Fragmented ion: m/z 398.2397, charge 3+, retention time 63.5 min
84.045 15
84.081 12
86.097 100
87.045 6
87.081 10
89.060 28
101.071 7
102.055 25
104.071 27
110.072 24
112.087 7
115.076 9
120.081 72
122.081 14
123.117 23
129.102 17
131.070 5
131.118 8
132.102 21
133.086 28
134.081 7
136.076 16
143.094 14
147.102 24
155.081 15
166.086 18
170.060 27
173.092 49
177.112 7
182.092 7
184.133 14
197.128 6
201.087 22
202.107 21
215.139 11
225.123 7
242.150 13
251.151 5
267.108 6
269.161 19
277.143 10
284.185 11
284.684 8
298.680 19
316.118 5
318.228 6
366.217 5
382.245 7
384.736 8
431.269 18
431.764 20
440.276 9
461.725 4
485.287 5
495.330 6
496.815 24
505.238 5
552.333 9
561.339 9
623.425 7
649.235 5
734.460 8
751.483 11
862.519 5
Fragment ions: 84.045 = Imm-E-H2O, 84.081 = Imm-K-NH3, 86.097 = Imm-L/I, 101.071 = Imm-Q, 102.055 = Imm-E, 110.072 = Imm-H, 132.102 = y1, 173.092 = a2, 201.087 = b2, 251.151 = y2-H2O, 269.161 = y2, 382.245 = y3, 431.764 = y7-NH3++, 440.276 = y7++, 495.330 = y4, 496.815 = y8++, 552.333 = y9-H2O++, 561.339 = y9++, 623.425 = y5, 734.460 = y6-NH3, 751.483 = y6, 862.519 = y7-NH3
Call: AEIQQKILHL
How sure: 0.99
Chemical formula: C54H93N15O15; Intensity explained: 42%; Cleavages seen: 9 of 9; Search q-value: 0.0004; Source protein: Dipeptidyl peptidase 1 (CTSC, P53634); Location: 222-231; Precursor neutral mass: 1191.697 Da

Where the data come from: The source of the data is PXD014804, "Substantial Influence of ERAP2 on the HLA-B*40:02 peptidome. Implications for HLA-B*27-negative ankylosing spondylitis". Derived from Homo sapiens. Sample conditions: strain: HMy2.C1R transfected with HLA-B*40:02; material: B lymphoblastoid cells; extract: HLA class I-bound peptides (W6/32 immunoaffinity, acid elution). The spectra come from peptides that were not subjected to protease digestion. Peptides were fragmented with HCD and the spectra were recorded on Q Exactive.